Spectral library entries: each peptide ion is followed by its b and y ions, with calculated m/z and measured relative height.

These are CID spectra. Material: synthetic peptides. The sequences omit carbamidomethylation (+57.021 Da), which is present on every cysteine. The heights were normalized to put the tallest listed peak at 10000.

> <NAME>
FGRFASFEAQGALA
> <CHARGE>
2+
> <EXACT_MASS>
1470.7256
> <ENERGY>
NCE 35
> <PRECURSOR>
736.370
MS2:
1269.601 / 2100 "b12"; 1198.564 / 500 "b11"; 1141.542 / 2500 "b10"; 1111.542 / 200 "y11"; 1013.484 / 1700 "b9"; 964.473 / 400 "y10"; 942.447 / 1899 "b8"; 893.436 / 500 "y9"
813.404 / 1500 "b7"; 806.404 / 400 "y8"; 691.846 / 9702 "b13^2"; 666.336 / 700 "b6"; 662.836 / 300 "y13^2"; 659.336 / 1200 "y7"; 635.304 / 10000 "b12^2"; 634.325 / 700 "y12^2"
599.786 / 1200 "b11^2"; 579.304 / 1500 "b5"; 571.275 / 1500 "b10^2"; 530.293 / 700 "y6"; 508.267 / 300 "b4"; 507.246 / 200 "b9^2"; 459.256 / 700 "y5"; 361.198 / 500 "b3"
331.198 / 300 "y4"

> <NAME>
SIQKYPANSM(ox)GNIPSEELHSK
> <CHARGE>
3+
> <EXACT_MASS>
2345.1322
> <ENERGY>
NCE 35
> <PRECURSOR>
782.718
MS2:
1420.689 / 700 "b13"; 1307.605 / 100 "b12"; 1210.606 / 300 "y11"; 1193.562 / 600 "b11"; 1153.585 / 100 "y10"; 1136.541 / 200 "b10"; 1130.057 / 100 "y20^2"; 1100.521 / 200 "b20^2"
1073.515 / 1100 "y19^2"; 1057.005 / 600 "b19^2"; 1039.542 / 500 "y9"; 1009.486 / 1100 "y18^2"; 989.505 / 200 "b9"; 988.475 / 200 "b18^2"; 945.439 / 1400 "y17^2"; 931.933 / 200 "b17^2"
926.458 / 10000 "y8"; 902.473 / 300 "b8"; 863.907 / 3999 "y16^2"; 829.405 / 500 "y7"; 802.891 / 300 "b15^2"; 788.430 / 200 "b7"; 759.375 / 300 "b14^2"; 742.373 / 500 "y6"
722.840 / 600 "y13^2"; 717.393 / 300 "b6"; 710.848 / 5801 "b13^2"; 679.324 / 600 "y12^2"; 654.306 / 1000 "b12^2"; 620.340 / 1600 "b5"; 613.330 / 300 "y5"; 605.807 / 200 "y11^2"
597.285 / 500 "b11^2"; 577.296 / 100 "y10^2"; 568.774 / 100 "b10^2"; 520.275 / 300 "y9^2"; 495.256 / 200 "b9^2"; 484.288 / 300 "y4"; 463.733 / 2000 "y8^2"; 457.277 / 500 "b4"
371.204 / 300 "y3"; 329.182 / 400 "b3"

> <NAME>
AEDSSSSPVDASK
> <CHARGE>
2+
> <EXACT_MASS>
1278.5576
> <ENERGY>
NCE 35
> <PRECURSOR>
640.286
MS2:
1133.459 / 1100 "b12"; 1079.485 / 7900 "y11"; 1046.427 / 1899 "b11"; 975.390 / 1500 "b10"; 964.458 / 3701 "y10"; 877.426 / 5298 "y9"; 860.363 / 1700 "b9"; 790.394 / 9800 "y8"
703.362 / 8198 "y7"; 664.242 / 2500 "b7"; 616.330 / 10000 "y6"; 604.768 / 700 "y12^2"; 577.210 / 2600 "b6"; 540.246 / 1100 "y11^2"; 519.277 / 200 "y5"; 490.178 / 3501 "b5"
482.733 / 100 "y10^2"; 420.209 / 3201 "y4"; 403.146 / 2700 "b4"; 316.114 / 2200 "b3"; 305.182 / 1300 "y3"; 234.145 / 1400 "y2"; 201.087 / 1700 "b2"

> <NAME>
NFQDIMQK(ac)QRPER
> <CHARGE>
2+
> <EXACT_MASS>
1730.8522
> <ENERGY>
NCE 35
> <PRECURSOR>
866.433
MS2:
1557.748 / 1200 "b12"; 1331.652 / 1200 "b10"; 1175.551 / 100 "b9"; 1114.579 / 200 "y8"; 1047.493 / 200 "b8"; 983.538 / 200 "y7"; 855.480 / 200 "y6"; 809.412 / 600 "y12^2"
749.329 / 200 "b6"; 735.878 / 400 "y11^2"; 714.856 / 200 "b11^2"; 685.374 / 100 "y5"; 671.848 / 700 "y10^2"; 618.288 / 200 "b5"; 614.335 / 10000 "y9^2"; 557.315 / 400 "y4"
505.204 / 400 "b4"; 492.273 / 200 "y7^2"; 401.214 / 1300 "y3"; 390.177 / 200 "b3"

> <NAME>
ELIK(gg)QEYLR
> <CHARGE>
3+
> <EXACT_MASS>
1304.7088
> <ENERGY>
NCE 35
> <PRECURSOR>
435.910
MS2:
708.367 / 2000 "y5"; 598.356 / 400 "b4"; 588.840 / 600 "y8^2"; 580.309 / 10000 "y4"; 566.306 / 100 "b8^2"; 532.298 / 2400 "y7^2"; 509.764 / 200 "b7^2"; 475.756 / 6899 "y6^2"
451.266 / 8999 "y3"; 428.232 / 400 "b6^2"; 363.711 / 200 "b5^2"; 356.218 / 400 "b3"; 354.687 / 10000 "y5^2"; 299.682 / 100 "b4^2"; 290.658 / 2900 "y4^2"; 288.203 / 2800 "y2"
243.134 / 700 "b2"; 226.137 / 700 "y3^2"; 175.119 / 1300 "y1"

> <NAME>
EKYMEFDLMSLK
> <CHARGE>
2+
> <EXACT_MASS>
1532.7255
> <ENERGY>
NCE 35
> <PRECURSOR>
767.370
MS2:
1387.627 / 600 "b11"; 1276.595 / 10000 "y10"; 1274.543 / 300 "b10"; 1187.511 / 700 "b9"; 1113.532 / 7100 "y9"; 1056.471 / 500 "b8"; 982.491 / 6099 "y8"; 943.387 / 1400 "b7"
853.449 / 7202 "y7"; 828.360 / 400 "b6"; 706.380 / 2600 "y6"; 702.849 / 2700 "y11^2"; 694.317 / 200 "b11^2"; 681.291 / 900 "b5"; 638.801 / 300 "y10^2"; 637.775 / 100 "b10^2"
591.353 / 3601 "y5"; 557.270 / 100 "y9^2"; 552.249 / 1200 "b4"; 478.269 / 1300 "y4"; 427.228 / 300 "y7^2"; 421.208 / 2300 "b3"; 347.229 / 1500 "y3"; 260.197 / 300 "y2"
258.145 / 700 "b2"

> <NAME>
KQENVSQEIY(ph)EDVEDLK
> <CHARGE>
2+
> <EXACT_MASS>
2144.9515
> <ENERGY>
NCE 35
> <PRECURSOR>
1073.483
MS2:
1999.853 / 800 "b16"; 1889.805 / 500 "y15"; 1886.769 / 4800 "b15"; 1771.742 / 1600 "b14"; 1760.763 / 2000 "y14"; 1646.720 / 1000 "y13"; 1642.700 / 1600 "b13"; 1547.651 / 7202 "y12"
1543.631 / 4600 "b12"; 1460.619 / 200 "y11"; 1428.604 / 2400 "b11"; 1332.561 / 600 "y10"; 1299.562 / 1801 "b10"; 1203.518 / 3501 "y9"; 1090.434 / 5098 "y8"; 1056.532 / 10000 "b9"
1009.436 / 2000 "y16^2"; 1000.430 / 3999 "b16^2"; 945.406 / 800 "y15^2"; 943.448 / 4299 "b8"; 886.375 / 500 "b14^2"; 880.885 / 300 "y14^2"; 847.404 / 1500 "y7"; 823.863 / 300 "y13^2"
821.853 / 600 "b13^2"; 814.405 / 3201 "b7"; 774.329 / 200 "y12^2"; 772.319 / 1801 "b12^2"; 730.813 / 500 "y11^2"; 718.362 / 2300 "y6"; 686.347 / 1600 "b6"; 666.784 / 200 "y10^2"
650.284 / 200 "b10^2"; 603.335 / 4900 "y5"; 602.263 / 100 "y9^2"; 599.315 / 2600 "b5"; 528.770 / 100 "b9^2"; 504.266 / 1600 "y4"; 500.246 / 600 "b4"; 472.228 / 200 "b8^2"
386.203 / 500 "b3"; 375.224 / 1100 "y3"

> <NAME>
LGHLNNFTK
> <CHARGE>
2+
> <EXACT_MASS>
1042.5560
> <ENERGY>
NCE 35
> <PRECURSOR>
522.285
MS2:
897.458 / 400 "b8"; 873.458 / 100 "y7"; 796.410 / 300 "b7"; 736.399 / 2100 "y6"; 649.342 / 100 "b6"; 623.315 / 1600 "y5"; 535.299 / 100 "b5"; 509.272 / 300 "y4"
465.743 / 2400 "y8^2"; 437.233 / 10000 "y7^2"; 421.256 / 500 "b4"; 395.229 / 200 "y3"; 308.172 / 1100 "b3"; 248.160 / 200 "y2"

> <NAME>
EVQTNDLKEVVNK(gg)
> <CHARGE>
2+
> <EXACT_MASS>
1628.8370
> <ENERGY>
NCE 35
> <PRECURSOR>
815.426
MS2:
1401.733 / 200 "y11"; 1369.696 / 4099 "b12"; 1273.675 / 2800 "y10"; 1255.653 / 9902 "b11"; 1172.627 / 2000 "y9"; 1156.584 / 7300 "b10"; 1058.584 / 2700 "y8"; 1057.516 / 1700 "b9"
943.557 / 2900 "y7"; 928.473 / 900 "b8"; 830.473 / 3101 "y6"; 800.378 / 1300 "b7"; 750.904 / 800 "y12^2"; 702.378 / 2100 "y5"; 701.370 / 2800 "y11^2"; 687.294 / 900 "b6"
685.352 / 900 "b12^2"; 637.341 / 700 "y10^2"; 628.330 / 200 "b11^2"; 586.817 / 200 "y9^2"; 573.336 / 1700 "y4"; 572.267 / 500 "b5"; 529.262 / 100 "b9^2"; 474.267 / 5400 "y3"
458.225 / 600 "b4"; 375.199 / 10000 "y2"; 357.177 / 1600 "b3"; 261.156 / 4399 "y1"

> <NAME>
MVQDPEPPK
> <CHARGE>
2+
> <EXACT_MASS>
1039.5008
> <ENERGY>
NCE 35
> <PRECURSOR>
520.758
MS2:
909.468 / 900 "y8"; 894.403 / 300 "b8"; 810.399 / 10000 "y7"; 797.350 / 300 "b7"; 700.297 / 2600 "b6"; 682.341 / 3501 "y6"; 567.314 / 3799 "y5"; 474.202 / 2800 "b4"
470.261 / 200 "y4"; 455.237 / 800 "y8^2"; 405.703 / 2800 "y7^2"; 359.175 / 1400 "b3"; 341.218 / 3501 "y3"; 284.160 / 200 "y5^2"; 244.166 / 700 "y2"; 235.634 / 300 "y4^2"
231.116 / 2500 "b2"

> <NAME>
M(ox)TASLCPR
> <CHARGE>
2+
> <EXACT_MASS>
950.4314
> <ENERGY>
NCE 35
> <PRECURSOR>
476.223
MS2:
804.403 / 800 "y7"; 777.327 / 100 "b7"; 703.356 / 7998 "y6"; 680.274 / 900 "b6"; 632.318 / 10000 "y5"; 545.286 / 2700 "y4"; 520.244 / 800 "b5"; 432.202 / 4700 "y3"
407.159 / 1400 "b4"; 402.705 / 300 "y7^2"; 352.181 / 200 "y6^2"; 320.127 / 2000 "b3"; 273.147 / 500 "y4^2"; 272.172 / 3301 "y2"; 249.090 / 6899 "b2"; 175.119 / 300 "y1"

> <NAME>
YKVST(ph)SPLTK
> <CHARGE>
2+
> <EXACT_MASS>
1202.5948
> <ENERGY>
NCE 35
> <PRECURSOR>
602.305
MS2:
1057.497 / 700 "b9"; 1040.539 / 300 "y9"; 956.449 / 600 "b8"; 912.444 / 9102 "y8"; 813.375 / 3501 "y7"; 746.312 / 900 "b6"; 726.343 / 800 "y6"; 659.280 / 400 "b5"
545.329 / 10000 "y5"; 529.252 / 400 "b9^2"; 520.773 / 2400 "y9^2"; 478.266 / 2000 "b4"; 458.297 / 4700 "y4"; 456.726 / 600 "y8^2"; 422.186 / 300 "b7^2"; 407.191 / 200 "y7^2"
391.234 / 5601 "b3"; 373.660 / 1200 "b6^2"; 363.675 / 100 "y6^2"; 361.245 / 400 "y3"; 292.166 / 7598 "b2"; 248.160 / 1200 "y2"

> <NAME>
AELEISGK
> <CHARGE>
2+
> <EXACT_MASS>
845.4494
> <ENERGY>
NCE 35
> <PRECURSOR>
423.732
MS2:
646.377 / 10000 "y6"; 643.330 / 200 "b6"; 556.298 / 400 "b5"; 533.293 / 2000 "y5"; 443.214 / 400 "b4"; 404.250 / 900 "y4"; 388.213 / 200 "y7^2"; 323.692 / 400 "y6^2"
314.171 / 700 "b3"; 291.166 / 800 "y3"; 204.134 / 200 "y2"; 201.087 / 3601 "b2"